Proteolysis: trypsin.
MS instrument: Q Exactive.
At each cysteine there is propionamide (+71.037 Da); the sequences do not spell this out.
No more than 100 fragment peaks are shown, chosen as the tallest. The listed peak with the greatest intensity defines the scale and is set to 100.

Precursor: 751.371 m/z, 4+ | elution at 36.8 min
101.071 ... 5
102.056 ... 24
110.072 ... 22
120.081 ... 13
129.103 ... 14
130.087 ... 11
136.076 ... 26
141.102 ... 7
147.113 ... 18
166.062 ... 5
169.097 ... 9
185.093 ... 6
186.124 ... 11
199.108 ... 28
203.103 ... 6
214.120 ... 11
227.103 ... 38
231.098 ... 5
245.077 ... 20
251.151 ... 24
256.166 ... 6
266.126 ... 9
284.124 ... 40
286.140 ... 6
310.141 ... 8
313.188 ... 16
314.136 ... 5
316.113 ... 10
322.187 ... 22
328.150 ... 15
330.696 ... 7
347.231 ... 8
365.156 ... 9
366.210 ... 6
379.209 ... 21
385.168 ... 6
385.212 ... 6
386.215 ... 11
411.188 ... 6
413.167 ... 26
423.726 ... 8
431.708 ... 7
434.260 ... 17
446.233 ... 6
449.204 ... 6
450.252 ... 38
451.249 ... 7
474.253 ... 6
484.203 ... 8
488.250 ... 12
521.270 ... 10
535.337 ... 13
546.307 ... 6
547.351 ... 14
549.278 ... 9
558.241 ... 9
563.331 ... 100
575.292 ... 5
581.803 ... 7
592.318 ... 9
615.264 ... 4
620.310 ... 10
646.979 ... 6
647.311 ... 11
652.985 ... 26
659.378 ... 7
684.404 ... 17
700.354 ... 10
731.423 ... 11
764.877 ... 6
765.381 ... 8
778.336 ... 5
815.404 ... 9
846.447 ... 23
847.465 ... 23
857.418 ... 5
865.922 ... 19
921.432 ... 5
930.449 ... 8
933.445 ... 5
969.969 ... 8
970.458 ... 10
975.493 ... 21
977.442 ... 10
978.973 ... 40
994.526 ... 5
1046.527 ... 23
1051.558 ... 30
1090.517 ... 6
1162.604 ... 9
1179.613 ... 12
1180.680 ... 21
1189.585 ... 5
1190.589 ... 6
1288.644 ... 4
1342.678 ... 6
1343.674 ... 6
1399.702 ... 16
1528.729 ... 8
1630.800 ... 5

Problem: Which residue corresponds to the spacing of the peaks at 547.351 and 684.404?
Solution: The residue matching the gap of 137.053 is histidine (H), residue mass 137.059.

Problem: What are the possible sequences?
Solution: IHQALPADEAPETTEGYQGFYHLSSIK (prob. 99%)

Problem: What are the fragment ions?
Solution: 147.113 is y1; 347.231 is y3; 434.260 is y4; 547.351 is y5; 684.404 is y6; 847.465 is y7; 994.526 is y8; 1051.558 is y9; 1179.613 is y10; 1342.678 is y11; 1399.702 is y12; 700.354 is y12^2+; 1528.729 is y13; 764.877 is y13^2+; 815.404 is y14^2+; 865.922 is y15^2+; 930.449 is y16^2+; 978.973 is y17^2+; 652.985 is y17^3+; 251.151 is b2; 379.209 is b3; 450.252 is b4; 563.331 is b5; 330.696 is b6^2+; 731.423 is b7; 366.210 is b7^2+; 846.447 is b8; 423.726 is b8^2+; 975.493 is b9; 488.250 is b9^2+; 1046.527 is b10; 129.103 is y1-18; 130.087 is y1-17; 1162.604 is y10-17; 581.803 is y10-17^2+; 857.418 is y15-17^2+; 921.432 is y16-18^2+; 969.969 is y17-18^2+; 970.458 is y17-17^2+; 546.307 is b5-17; 322.187 is b6-17^2+; 535.337 is a5; 141.102 is int. PA-28; 169.097 is int. PA; 185.093 is int. TT-18; 199.108 is int. PE-28; 203.103 is int. TT; 227.103 is int. PE; 231.098 is int. ET; 245.077 is int. DE; 266.126 is int. HQ; 284.124 is int. PAD; 310.141 is int. PET-18; 313.188 is int. QAL; 316.113 is int. ADE; 328.150 is int. PET; 413.167 is int. PADE; 484.203 is int. PADEA; 558.241 is int. PETTE; 615.264 is int. PETTEG; 101.071 is imm. Q; 102.056 is imm. E; 110.072 is imm. H; 120.081 is imm. F; 136.076 is imm. Y; 765.381 is y13^2+ M+1; 1343.674 is y11 M+1

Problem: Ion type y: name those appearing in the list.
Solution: y1, y3, y4, y5, y6, y7, y8, y9, y10, y11, y12, y13, y14, y15, y16 and y17.

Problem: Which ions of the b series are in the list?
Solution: b2, b3, b4, b5, b6, b7, b8, b9 and b10.